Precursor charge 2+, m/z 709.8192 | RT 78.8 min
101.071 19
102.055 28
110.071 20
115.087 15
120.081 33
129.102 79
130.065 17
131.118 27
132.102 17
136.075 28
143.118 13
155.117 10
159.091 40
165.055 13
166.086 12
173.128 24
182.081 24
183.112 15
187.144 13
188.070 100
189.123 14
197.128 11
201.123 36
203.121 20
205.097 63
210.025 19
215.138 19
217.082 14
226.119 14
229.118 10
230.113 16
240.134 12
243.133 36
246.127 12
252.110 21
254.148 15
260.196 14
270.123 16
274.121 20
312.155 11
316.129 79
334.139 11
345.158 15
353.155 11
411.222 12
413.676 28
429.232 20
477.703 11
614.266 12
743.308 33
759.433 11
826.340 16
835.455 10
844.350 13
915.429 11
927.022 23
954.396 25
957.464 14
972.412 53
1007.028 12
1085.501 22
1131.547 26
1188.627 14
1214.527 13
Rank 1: NHTFNETQIEW
Match confidence: confident
PTMs: none; Precursor mass error: -1.7 ppm; Organism: Homo sapiens; Precursor neutral mass: 1417.624 Da; Residues whose order the peaks leave open: N1-H2, F4-N5
Fragment assignments: 205.097 -> y_1 +W; 334.139 -> y_2 +E; 252.110 -> b_2 +NH; 353.155 -> b_3 +T; 614.266 -> b_5 +FN; 743.308 -> b_6 +E; 844.350 -> b_7 +T; 972.412 -> b_8 +Q; 1085.501 -> b_9 +I; 1214.527 -> b_10 +E; 316.129 -> y_2-18; 826.340 -> b_7-18; 413.676 -> b_7-18^2; 954.396 -> b_8-18; 477.703 -> b_8-18^2; 101.071 -> immonium Q; 102.055 -> immonium E; 110.071 -> immonium H; 120.081 -> immonium F; 159.091 -> immonium W

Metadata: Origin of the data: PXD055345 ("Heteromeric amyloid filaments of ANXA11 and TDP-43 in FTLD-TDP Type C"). In terms of species, the sample is from Homo sapiens. The sample: material: prefrontal cortex, sarkosyl-insoluble filament extract; clinical group: FTLD-TDP type C; extract: sarkosyl-insoluble, chymotrypsin digest; fraction: 1. Proteolysis: chymotrypsin. These are HCD spectra acquired on Q Exactive Plus.